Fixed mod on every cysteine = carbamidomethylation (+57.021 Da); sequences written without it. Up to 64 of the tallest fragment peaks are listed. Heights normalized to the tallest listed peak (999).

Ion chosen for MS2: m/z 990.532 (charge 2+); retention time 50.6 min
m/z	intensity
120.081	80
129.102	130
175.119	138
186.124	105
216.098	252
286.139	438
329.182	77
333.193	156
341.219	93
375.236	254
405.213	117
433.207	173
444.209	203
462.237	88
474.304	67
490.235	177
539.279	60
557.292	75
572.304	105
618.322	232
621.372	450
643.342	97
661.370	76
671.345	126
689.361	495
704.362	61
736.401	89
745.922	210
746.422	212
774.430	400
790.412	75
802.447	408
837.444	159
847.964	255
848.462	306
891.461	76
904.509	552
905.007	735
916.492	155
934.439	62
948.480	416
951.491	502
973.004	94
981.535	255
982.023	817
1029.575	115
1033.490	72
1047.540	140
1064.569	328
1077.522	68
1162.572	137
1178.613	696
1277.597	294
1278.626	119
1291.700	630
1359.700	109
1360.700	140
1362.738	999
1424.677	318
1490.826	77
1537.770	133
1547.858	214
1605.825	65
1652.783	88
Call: GDLFGKALNLNTDFVSLR (0.99)
Theoretical neutral mass: 1979.0476 Da
Intensity explained: 84%
Precursor neutral mass: 1979.049 Da
Order not shown by the fragments: G1-D2, S16-L17
Marked peaks:
y1 175.119
y3 375.236
y4 474.304
y5 621.372
y6 736.401
y7 837.444
y8 951.491
y9 1064.569
y10 1178.613
y11 1291.700
y12 1362.738
y13 1490.826
y13^2 745.922
y14 1547.858
y14^2 774.430
y15^2 847.964
y16^2 904.509
b3 286.139
b4 433.207
b5 490.235
b6 618.322
b7 689.361
b8 802.447
b9 916.492
b10 1029.575
b11^2 572.304
b13 1359.700
b15 1605.825
y9-17 1047.540
b7-18 671.345
a4 405.213
a5 462.237
a7 661.370
parent-18^2 981.535
parent-17^2 982.023
GK internal 186.124
NT internal 216.098
LNT internal 329.182
FGK internal 333.193
LNL internal 341.219
LNTD internal 444.209
imm. F 120.081
y13^2 isotope 746.422
y15^2 isotope 848.462
y16^2 isotope 905.007
b13 isotope 1360.700

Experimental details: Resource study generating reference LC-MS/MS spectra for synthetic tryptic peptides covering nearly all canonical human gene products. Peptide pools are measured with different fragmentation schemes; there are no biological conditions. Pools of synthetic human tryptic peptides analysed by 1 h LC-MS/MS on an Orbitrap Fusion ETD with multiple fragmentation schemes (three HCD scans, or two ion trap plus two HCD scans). Conditions of this sample: run type: standard. Method used for fragmentation: HCD. Material: synthetic peptides.